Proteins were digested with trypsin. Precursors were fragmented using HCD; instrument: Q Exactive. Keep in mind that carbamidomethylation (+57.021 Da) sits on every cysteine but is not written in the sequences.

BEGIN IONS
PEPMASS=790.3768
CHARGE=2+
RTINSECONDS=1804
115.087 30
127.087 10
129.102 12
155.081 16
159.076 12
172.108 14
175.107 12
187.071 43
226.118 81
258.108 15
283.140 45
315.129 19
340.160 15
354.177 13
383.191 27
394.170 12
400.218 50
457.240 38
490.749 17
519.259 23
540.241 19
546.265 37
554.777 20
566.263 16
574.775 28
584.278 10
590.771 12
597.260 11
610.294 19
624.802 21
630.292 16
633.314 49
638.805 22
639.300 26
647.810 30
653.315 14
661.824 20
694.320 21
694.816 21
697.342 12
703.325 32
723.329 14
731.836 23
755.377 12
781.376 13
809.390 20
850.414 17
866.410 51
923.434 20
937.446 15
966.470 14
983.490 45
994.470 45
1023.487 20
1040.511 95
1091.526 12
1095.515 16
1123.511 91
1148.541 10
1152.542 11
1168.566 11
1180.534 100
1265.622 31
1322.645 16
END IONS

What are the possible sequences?
GEAGPQGPRGSEGPQGV
Reliability: firm, 98%

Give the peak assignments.
1180.534  b13+
1040.511  y11+
1123.511  b12+
226.118  internal PQ
400.218  y4+
633.314  y13++
994.470  b11+
983.490  y10+
283.140  internal GPQ
187.071  b2+
457.240  y5+
703.325  b15++
1265.622  y13+
383.191  y4-NH3+
639.300  b14++
731.836  b16++
624.802  y13-NH3++
694.816  b15-NH3++
694.320  b8+
661.824  y14++
1023.487  y11-NH3+
540.241  b6+
315.129  b4+
850.414  b9+
1095.515  a12+
630.292  b14-H2O++
155.081  internal GP
1322.645  y14+
258.108  b3+
340.160  internal GPQG
966.470  y10-NH3+
723.329  b16-NH3++
653.315  y14-NH3++
781.376  parent-H2O++
354.177  internal AGPQ
159.076  a2+
697.342  y15++
590.771  b13++
394.170  b5-H2O+
175.107  y2+
1168.566  y12+
597.260  b7+
1152.542  a13+
584.278  internal PRGSEG
127.087  internal GP-CO

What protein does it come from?
Collagen alpha-1(I) chain (COL1A1, P02452), residues 353 to 369.